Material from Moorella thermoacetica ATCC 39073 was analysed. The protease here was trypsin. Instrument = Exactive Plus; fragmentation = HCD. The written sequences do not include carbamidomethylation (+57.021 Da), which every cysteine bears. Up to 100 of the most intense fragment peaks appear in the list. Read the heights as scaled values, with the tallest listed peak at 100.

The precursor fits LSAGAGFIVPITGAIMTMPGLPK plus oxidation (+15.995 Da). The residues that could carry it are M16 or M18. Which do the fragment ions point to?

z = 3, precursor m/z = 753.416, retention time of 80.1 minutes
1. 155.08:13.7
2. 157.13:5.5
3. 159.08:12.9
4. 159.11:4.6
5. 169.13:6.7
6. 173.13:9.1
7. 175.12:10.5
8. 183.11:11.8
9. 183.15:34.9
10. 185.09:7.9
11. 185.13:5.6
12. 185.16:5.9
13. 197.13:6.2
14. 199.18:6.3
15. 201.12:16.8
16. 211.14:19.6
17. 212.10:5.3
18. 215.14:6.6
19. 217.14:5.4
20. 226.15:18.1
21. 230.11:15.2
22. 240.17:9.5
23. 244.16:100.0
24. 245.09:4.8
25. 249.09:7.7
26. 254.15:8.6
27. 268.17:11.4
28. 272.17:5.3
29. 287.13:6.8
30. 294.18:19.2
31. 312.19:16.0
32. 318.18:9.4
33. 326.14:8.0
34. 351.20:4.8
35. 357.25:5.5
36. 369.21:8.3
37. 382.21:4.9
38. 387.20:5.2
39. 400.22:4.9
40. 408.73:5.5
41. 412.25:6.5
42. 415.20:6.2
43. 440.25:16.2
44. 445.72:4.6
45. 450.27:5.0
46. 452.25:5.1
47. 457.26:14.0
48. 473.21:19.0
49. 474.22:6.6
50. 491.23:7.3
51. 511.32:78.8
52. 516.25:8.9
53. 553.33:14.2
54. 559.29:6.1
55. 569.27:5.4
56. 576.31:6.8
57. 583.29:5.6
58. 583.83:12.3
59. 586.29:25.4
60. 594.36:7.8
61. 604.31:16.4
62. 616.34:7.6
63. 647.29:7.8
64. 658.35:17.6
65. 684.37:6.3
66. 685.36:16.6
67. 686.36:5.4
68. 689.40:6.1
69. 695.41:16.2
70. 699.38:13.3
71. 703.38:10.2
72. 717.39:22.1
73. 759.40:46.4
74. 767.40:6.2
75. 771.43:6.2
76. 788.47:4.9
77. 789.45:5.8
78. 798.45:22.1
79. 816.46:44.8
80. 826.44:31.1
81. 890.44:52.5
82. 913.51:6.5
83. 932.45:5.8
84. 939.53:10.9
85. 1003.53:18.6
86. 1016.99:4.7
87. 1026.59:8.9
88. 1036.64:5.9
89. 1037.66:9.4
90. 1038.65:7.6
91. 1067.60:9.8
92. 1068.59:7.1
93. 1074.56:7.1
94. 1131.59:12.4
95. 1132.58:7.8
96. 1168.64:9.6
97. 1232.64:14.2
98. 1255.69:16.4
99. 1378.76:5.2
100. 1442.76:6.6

The signal assigned to y6 at 658.35 and y7 at 759.40 is compatible with M18 and not with M16. M18 carries the modification: LSAGAGFIVPITGAIMTM(+15.99)PGLPK.

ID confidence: 99%
Marked peaks: internal PG (155.08), internal AI-CO (157.13), internal SA (159.08), internal VP-CO (169.13), a2 (173.13), b2-H2O (183.11), internal PI-CO (183.15), internal AI (185.13), internal VP (197.13), b2 (201.12), internal PI (211.14), internal TGA-H2O (212.10), internal IT (215.14), y2-H2O (226.15), internal TGA (230.11), y2 (244.16), internal M(+15.99)P (245.09), internal TM(+15.99) (249.09), b3-H2O (254.15), internal PGL (268.17), internal SAGA (287.13), internal PIT-H2O (294.18), internal PIT (312.19), internal GFI (318.18), y3 (357.25), internal PITG (369.21), b5-H2O (382.21), b5 (400.22), internal M(+15.99)PGL (415.20), internal PITGA (440.25), y8²⁺ (445.72), y5 (511.32), internal PITGAI (553.33), a7 (576.31), b7-H2O (586.29), y6-CH4SO (594.36), b7 (604.31), y6 (658.35), a8 (689.40), y7-CH4SO (695.41), b8-H2O (699.38), b8 (717.39), y7 (759.40), y15²⁺ (771.43), a9 (788.47), b9-H2O (798.45), b9 (816.46), y8-CH4SO (826.44), y8 (890.44), b10 (913.51), y9-CH4SO (939.53), y9 (1003.53), b11 (1026.59), y10 (1074.56), y11 (1131.59), y12-CH4SO (1168.64), y12 (1232.64), b14 (1255.69), y14-CH4SO (1378.76), y14 (1442.76)